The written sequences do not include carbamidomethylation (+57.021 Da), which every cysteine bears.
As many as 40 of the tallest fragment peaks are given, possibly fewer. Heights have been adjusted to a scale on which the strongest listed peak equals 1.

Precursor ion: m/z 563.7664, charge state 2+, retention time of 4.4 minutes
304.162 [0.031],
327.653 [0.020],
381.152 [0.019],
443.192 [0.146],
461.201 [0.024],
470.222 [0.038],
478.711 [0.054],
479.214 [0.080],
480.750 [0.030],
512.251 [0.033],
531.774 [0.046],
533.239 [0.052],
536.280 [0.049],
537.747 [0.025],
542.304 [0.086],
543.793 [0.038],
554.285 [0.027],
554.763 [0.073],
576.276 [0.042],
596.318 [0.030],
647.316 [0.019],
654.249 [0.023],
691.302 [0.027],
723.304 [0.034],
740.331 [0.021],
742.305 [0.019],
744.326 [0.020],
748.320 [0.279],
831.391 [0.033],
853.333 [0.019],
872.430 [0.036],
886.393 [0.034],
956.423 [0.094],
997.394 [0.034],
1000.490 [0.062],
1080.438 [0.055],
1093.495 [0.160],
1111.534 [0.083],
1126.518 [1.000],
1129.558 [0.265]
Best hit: AVAHGDGDTQR
Confidence: 99%
Calculated monoisotopic mass: 1125.5163 Da
Precursor error: +1.7 ppm
Intensity explained: 56%
From protein: Fatty acid synthase (Fasn, P19096)
Protein positions: 2109-2119
Observed mass: 1125.518 Da
Order not shown by the fragments: A1-V2, G7-D8, T9-R11
Labelled peaks: 1126.518 p | 748.320 y7 | 443.192 y8++ | 956.423 y9 | 554.763 p-H2O++ | 478.711 y9++ | 533.239 b6-H2O | 576.276 y5 | 723.304 b8 | 691.302 y6 | 381.152 internal AHGD

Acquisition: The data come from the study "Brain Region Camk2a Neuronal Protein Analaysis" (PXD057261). Sample species: Mus musculus. Recorded for this sample: extract: BONCAT-labelled protein enrichment (DBCO beads). Digestion enzyme: trypsin. Tandem mass spectra were obtained on timsTOF Pro.